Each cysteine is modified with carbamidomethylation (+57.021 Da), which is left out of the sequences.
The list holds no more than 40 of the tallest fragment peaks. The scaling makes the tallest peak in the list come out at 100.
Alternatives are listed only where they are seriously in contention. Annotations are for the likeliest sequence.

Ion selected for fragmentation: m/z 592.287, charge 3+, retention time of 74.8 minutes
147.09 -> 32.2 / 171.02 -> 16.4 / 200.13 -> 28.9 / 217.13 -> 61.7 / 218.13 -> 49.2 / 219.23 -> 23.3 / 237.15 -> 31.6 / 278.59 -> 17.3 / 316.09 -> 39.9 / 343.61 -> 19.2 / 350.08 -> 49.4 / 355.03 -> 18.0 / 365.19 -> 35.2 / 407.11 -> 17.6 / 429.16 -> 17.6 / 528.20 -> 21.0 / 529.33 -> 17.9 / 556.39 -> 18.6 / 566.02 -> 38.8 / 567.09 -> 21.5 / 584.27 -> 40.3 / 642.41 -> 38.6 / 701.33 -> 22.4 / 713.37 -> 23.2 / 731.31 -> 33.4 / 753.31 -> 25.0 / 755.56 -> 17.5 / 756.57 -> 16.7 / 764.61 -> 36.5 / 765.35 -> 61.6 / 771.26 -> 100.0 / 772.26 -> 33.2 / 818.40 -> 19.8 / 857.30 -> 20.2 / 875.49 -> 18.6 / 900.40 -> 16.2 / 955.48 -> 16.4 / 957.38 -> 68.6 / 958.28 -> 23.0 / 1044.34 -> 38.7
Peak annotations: 147.09 y1 +K, 218.13 y2 +A, 365.19 y3 +F, 528.20 y4 +Y, 642.41 y5 +N, 771.26 y6 +E, 900.40 y7 +E, 957.38 y8 +G, 1044.34 y9 +S, 237.15 b2 +VH, 350.08 b3 +L, 584.27 b5 +FS, 731.31 b6 +F, 818.40 b7 +S, 875.49 b8 +G, 200.13 y2-H2O, 753.31 y6-H2O, 429.16 b8-H2O^2+, 713.37 b6-H2O or y12^2+, 772.26 y6 isotope, 958.28 y8 isotope
Possible peptides:
#1 VHLFSFSGEENYFAK, probability 99%
PTMs: none; Theoretical neutral mass: 1773.8362 Da; Cleavages seen: 12 of 14; Measured neutral mass: 1773.839 Da; Residues the ladder does not order: V1-H2, F4-S5

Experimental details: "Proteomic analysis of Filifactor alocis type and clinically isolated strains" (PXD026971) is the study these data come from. Origin (species): Filifactor alocis. Conditions of this sample: material: cells; medium: fastidious anaerobe agar; time: 3 days; extract: tryptic digest (PreOmics iST). Cleavage enzyme: trypsin. The instrument was Orbitrap Fusion, and the fragmentation method was HCD. Fragments were measured at unit resolution, so match them within 0.5 m/z.